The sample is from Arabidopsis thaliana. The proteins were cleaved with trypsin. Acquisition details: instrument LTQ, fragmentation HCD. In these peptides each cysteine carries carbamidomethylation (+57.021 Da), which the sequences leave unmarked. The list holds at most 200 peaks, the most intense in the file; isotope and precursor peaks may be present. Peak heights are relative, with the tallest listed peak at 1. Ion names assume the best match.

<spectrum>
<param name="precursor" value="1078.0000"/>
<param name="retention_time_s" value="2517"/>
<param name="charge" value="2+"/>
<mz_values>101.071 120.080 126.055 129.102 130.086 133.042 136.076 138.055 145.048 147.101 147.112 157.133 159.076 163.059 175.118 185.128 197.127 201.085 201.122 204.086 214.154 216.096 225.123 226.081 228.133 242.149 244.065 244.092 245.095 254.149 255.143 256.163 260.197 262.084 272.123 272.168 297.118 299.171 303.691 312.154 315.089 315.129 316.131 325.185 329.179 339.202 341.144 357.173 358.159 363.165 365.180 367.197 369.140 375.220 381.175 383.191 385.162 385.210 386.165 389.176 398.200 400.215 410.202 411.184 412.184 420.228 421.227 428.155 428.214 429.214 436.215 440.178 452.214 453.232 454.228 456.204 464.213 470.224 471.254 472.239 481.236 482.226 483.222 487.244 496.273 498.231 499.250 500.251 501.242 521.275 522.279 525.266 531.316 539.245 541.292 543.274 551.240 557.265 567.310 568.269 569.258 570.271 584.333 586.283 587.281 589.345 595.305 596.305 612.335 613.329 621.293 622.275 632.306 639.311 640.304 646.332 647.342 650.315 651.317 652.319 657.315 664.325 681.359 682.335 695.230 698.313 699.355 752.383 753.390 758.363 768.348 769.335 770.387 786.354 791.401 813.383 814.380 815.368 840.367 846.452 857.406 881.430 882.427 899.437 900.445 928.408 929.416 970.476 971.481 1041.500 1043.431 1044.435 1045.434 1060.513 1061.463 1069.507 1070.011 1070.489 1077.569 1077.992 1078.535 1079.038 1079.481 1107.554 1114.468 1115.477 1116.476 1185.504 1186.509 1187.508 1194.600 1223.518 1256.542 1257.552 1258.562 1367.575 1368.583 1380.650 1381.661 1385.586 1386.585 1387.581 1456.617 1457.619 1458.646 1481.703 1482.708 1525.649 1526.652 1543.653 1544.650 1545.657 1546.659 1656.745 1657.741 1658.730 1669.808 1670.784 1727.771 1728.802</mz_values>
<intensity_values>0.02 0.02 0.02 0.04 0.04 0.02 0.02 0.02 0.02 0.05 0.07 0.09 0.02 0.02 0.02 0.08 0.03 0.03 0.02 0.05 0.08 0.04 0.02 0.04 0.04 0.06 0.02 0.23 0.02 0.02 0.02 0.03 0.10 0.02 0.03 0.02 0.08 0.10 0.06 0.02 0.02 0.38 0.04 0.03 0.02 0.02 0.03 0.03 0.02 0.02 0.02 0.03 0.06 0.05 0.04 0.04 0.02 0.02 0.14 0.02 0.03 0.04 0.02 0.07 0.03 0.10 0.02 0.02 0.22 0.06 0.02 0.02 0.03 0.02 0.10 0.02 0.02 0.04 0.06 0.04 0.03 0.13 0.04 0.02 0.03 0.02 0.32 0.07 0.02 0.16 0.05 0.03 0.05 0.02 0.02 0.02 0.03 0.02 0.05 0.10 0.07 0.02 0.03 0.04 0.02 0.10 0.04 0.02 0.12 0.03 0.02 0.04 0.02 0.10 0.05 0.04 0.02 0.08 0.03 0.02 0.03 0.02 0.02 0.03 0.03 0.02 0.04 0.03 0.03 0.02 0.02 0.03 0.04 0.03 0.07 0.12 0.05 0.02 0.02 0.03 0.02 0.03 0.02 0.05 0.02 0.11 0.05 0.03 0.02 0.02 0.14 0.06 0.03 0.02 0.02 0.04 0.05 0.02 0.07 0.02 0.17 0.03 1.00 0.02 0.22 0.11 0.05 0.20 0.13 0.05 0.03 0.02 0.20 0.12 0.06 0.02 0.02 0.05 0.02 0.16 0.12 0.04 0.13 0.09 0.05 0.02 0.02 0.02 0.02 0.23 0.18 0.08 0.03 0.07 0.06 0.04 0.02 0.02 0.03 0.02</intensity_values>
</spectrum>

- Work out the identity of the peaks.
  * 129.10 = y1-H2O
* 130.09 = y1-NH3
* 133.04 = imm C(cam)
* 136.08 = imm Y
* 147.11 = y1
* 157.13 = a2
* 159.08 = internal-SA
* 185.13 = b2
* 201.09 = internal-EA
* 201.12 = internal-LS
* 216.10 = internal-NE-CO
* 226.08 = internal-NE-H2O
* 228.13 = internal-IN
* 244.09 = internal-NE
* 245.10 = internal-NE M+1
* 260.20 = y2
* 262.08 = internal-TC
* 272.12 = internal-AEA
* 297.12 = internal-NEA-H2O
* 299.17 = b3
* 315.13 = internal-NEA
* 316.13 = internal-NEA M+1
* 357.17 = internal-INE
* 400.22 = a4
* 410.20 = b4-H2O
* 411.18 = b4-NH3
* 412.18 = b4-NH3 M+1
* 420.23 = y3
* 421.23 = y3 M+1
* 428.21 = b4
* 429.21 = b4 M+1
* 471.25 = a5
* 481.24 = b5-H2O
* 482.23 = b5-NH3
* 499.25 = b5
* 500.25 = b5 M+1
* 521.28 = y4
* 522.28 = y4 M+1
* 595.31 = b6-NH3
* 596.31 = b6-NH3 M+1
* 612.34 = b6
* 632.31 = y5-H2O
* 650.32 = y5
* 651.32 = y5 M+1
* 652.32 = y5 M+2
* 681.36 = b7-H2O
* 682.34 = b7-NH3
* 752.38 = b8-H2O
* 753.39 = b8-H2O M+1
* 813.38 = y6
* 814.38 = y6 M+1
* 881.43 = b9-H2O
* 882.43 = b9-H2O M+1
* 899.44 = b9
* 900.45 = b9 M+1
* 928.41 = y7
* 929.42 = y7 M+1
* 970.48 = b10
* 971.48 = b10 M+1
* 1043.43 = y8
* 1044.44 = y8 M+1
* 1045.43 = y8 M+2
* 1077.99 = p^2+
* 1114.47 = y9
* 1115.48 = y9 M+1
* 1116.48 = y9 M+2
* 1185.50 = y10
* 1186.51 = y10 M+1
* 1187.51 = y10 M+2
* 1256.54 = y11
* 1257.55 = y11 M+1
* 1258.56 = y11 M+2
* 1367.58 = y12-H2O
* 1368.58 = y12-H2O M+1
* 1385.59 = y12
* 1386.59 = y12 M+1
* 1387.58 = y12 M+2
* 1456.62 = y13
* 1457.62 = y13 M+1
* 1525.65 = y14-H2O
* 1526.65 = y14-H2O M+1
* 1543.65 = y14
* 1544.65 = y14 M+1
* 1545.66 = y14 M+2
* 1546.66 = y14 M+3
* 1656.75 = y15
* 1657.74 = y15 M+1
* 1658.73 = y15 M+2
* 1727.77 = y16

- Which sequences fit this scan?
  AINEALSAEAAADDYETCLK - 99%

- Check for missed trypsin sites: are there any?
  No site was missed.

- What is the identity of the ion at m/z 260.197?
  The annotation at m/z 260.197 is y2, which stands for the last 2 residues (LK), charge 1+.